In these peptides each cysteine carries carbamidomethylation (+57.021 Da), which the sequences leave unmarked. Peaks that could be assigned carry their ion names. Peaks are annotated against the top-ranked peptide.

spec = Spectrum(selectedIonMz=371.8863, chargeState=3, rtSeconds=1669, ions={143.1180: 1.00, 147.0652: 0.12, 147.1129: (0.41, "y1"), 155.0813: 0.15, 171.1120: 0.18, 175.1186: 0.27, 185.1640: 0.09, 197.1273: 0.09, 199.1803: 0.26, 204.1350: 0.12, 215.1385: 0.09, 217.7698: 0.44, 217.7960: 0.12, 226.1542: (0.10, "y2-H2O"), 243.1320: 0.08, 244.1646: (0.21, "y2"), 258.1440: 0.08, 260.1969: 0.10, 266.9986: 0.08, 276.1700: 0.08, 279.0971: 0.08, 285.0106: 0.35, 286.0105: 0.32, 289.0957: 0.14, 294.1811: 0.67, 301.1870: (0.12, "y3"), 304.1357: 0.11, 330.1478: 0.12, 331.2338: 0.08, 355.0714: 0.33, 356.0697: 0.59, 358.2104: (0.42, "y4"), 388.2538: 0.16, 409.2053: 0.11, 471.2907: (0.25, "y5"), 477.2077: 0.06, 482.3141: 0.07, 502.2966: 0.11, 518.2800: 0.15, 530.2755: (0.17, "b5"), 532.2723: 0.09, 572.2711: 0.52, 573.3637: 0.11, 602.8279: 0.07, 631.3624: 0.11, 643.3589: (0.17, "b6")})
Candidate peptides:
  KLCGAILGGPK (confidence 0.99)
Chemical formula: C49H88N14O13S; Calculated monoisotopic mass: 1112.6376 Da; Precursor error: -0.5 ppm; Share of listed intensity explained: 20%; Taxon: Bos taurus; Order taken from the database: K1-A5

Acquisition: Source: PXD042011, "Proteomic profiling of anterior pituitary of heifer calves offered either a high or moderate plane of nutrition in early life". Sample origin: Bos taurus. Sample details: material: anterior pituitary; time: 21 weeks of age. The peptides come from proteins digested with trypsin. Mass spectrometer Q Exactive HF, fragmentation HCD.